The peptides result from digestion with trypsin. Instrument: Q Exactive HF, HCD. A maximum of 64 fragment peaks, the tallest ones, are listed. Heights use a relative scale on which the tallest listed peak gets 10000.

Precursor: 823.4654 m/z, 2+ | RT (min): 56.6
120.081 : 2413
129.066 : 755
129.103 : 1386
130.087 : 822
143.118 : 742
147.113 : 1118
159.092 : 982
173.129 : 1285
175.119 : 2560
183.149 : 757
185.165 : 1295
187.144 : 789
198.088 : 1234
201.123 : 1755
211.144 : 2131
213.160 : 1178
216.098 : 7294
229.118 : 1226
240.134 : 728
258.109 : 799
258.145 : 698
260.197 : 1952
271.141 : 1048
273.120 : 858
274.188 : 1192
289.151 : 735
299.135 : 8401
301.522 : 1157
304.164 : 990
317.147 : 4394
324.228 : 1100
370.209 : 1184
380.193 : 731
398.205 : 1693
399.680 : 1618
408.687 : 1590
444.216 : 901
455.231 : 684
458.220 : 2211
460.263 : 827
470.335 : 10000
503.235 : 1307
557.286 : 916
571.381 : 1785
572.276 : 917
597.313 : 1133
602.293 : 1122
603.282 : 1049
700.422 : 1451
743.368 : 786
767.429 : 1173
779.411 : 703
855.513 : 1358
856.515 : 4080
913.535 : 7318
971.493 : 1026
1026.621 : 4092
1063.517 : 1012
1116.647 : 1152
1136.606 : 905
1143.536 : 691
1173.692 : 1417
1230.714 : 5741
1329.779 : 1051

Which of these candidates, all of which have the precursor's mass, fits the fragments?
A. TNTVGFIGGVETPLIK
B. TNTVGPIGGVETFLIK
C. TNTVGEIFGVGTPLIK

Answer: A
b and y ions matched to peaks: 13 for A, 7 for B and 9 for C.

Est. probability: 99%
Matched peaks: y4 at 470.34; b3-H2O at 299.14; y9 at 913.54; b2 at 216.10; y12 at 1230.71; b3 at 317.15; y10 at 1026.62; y8 at 856.52; immonium F at 120.08; int PL at 211.14; y2 at 260.20; y5 at 571.38; int TV at 201.12; b4-H2O at 398.21; y6 at 700.42; y11 at 1173.69; y1-H2O at 129.10; int TV-CO at 173.13; b2-H2O at 198.09; int VE at 229.12; b6-H2O at 602.29; y1 at 147.11; int PLI at 324.23; y13 at 1329.78; b6-NH3 at 603.28; int VGF at 304.16; y1-NH3 at 130.09; int PL-CO at 183.15; a3 at 289.15; int TVG-H2O at 240.13; int TVG at 258.15; b5-H2O at 455.23